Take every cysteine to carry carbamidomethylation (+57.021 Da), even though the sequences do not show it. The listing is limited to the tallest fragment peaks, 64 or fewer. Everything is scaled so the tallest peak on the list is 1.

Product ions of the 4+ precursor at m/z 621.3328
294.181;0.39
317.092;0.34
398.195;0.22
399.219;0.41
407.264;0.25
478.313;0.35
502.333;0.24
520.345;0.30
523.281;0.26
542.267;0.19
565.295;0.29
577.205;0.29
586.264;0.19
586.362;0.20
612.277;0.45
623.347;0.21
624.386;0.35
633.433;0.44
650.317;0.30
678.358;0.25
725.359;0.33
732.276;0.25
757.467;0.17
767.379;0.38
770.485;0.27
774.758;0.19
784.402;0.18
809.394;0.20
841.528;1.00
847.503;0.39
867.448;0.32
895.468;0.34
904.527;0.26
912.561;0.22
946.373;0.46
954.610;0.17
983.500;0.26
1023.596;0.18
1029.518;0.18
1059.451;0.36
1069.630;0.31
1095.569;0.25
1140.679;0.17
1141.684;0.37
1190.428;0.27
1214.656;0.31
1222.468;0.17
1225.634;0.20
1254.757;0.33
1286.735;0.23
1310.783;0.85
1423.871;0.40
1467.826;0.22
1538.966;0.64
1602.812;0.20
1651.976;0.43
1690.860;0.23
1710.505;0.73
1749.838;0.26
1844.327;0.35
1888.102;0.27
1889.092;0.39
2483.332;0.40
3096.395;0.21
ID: CSSPYHVDLLGIADLAHLLLFK, probability 99%
Formula: C115H180N28O31S
Calculated monoisotopic mass: 2481.3090 Da
Bonds covered: 16 of 21
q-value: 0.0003
Protein: Mitotic checkpoint serine/threonine-protein kinase BUB1 beta (Bub1b, Q9Z1S0)
Precursor neutral mass: 2481.302 Da
Cleavage: one end was not made by the enzyme
Residues whose order the peaks leave open: S2-Y5, G11-I12, F21-K22
Peak assignments:
294.18	y2
317.09	b3-H2O
407.26	y3
520.35	y4
577.21	b5-H2O
612.28	internal PYHVD
633.43	y5
725.36	internal PYHVDL
732.28	b6
770.49	y6
774.76	y21^3
841.53	y7
946.37	b8
954.61	y8
1029.52	b19-H2O^2
1059.45	b9
1069.63	y9
1140.68	y10
1310.78	y12
1423.87	y13
1651.98	y15
1888.10	y17
1889.09	y17 M+1

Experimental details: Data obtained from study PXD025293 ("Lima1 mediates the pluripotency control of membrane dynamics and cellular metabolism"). The biological material was derived from Mus musculus. For digestion, trypsin was used. The data come from timsTOF Pro. Fragment m/z values are singly charged equivalents where a charge could be assigned, and as recorded otherwise.